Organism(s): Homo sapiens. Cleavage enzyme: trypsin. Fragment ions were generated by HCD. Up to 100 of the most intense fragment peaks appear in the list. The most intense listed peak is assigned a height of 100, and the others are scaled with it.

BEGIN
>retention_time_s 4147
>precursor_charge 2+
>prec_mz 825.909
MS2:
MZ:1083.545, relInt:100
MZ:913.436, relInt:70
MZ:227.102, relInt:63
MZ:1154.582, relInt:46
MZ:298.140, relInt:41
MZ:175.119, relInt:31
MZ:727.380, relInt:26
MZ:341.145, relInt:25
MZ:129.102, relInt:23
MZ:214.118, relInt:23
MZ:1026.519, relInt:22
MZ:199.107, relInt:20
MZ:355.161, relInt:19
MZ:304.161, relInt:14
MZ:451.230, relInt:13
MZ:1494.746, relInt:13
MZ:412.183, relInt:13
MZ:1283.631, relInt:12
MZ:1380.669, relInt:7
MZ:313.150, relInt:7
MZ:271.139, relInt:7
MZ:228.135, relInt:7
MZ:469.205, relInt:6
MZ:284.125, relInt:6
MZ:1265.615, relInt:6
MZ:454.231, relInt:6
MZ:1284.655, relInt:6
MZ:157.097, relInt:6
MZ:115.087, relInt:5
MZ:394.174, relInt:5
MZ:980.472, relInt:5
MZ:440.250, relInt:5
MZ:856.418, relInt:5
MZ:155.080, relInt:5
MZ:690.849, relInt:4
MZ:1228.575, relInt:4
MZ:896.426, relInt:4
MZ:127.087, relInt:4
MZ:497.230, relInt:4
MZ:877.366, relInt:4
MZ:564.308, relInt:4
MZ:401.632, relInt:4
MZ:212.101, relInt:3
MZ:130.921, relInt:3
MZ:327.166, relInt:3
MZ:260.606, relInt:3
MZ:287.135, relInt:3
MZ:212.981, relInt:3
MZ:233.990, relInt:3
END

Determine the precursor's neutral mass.
Neutral mass: 1649.803 Da; formula: (m/z − 1.00728) × 2.

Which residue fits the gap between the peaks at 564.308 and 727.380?
Taking the difference yields 163.072, in agreement with tyrosine (Y), residue mass 163.063.

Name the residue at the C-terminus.
R (arginine).

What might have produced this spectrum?
[Carbamyl]-LGGPEAGLGEYLFER (confidence 0.99)

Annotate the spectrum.
127.09: GP-CO internal, 129.10: a1+, 155.08: GP internal, 157.10: b1+, 175.12: y1+, 199.11: PE-CO internal, 212.10: GGP internal, 214.12: b2+, 227.10: PE internal, 228.14: GLG internal, 271.14: b3+, 284.13: GPE internal, 287.14: y2-NH3+, 298.14: PEA internal, 304.16: y2+, 341.15: GGPE internal, 355.16: GPEA internal, 451.23: y3+, 497.23: b5+, 564.31: y4+, 690.85: y12++, 727.38: y5+, 856.42: y6+, 896.43: y7-NH3+, 913.44: y7+, 1026.52: y8+, 1083.55: y9+, 1154.58: y10+, 1265.62: y11-H2O+, 1283.63: y11+, 1380.67: y12+, 1494.75: y14+

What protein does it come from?
Ferritin light chain (FTL, P02792), residues 155 to 169.

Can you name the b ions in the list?
b1, b2, b3 and b5.

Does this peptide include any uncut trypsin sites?
No missed cleavages.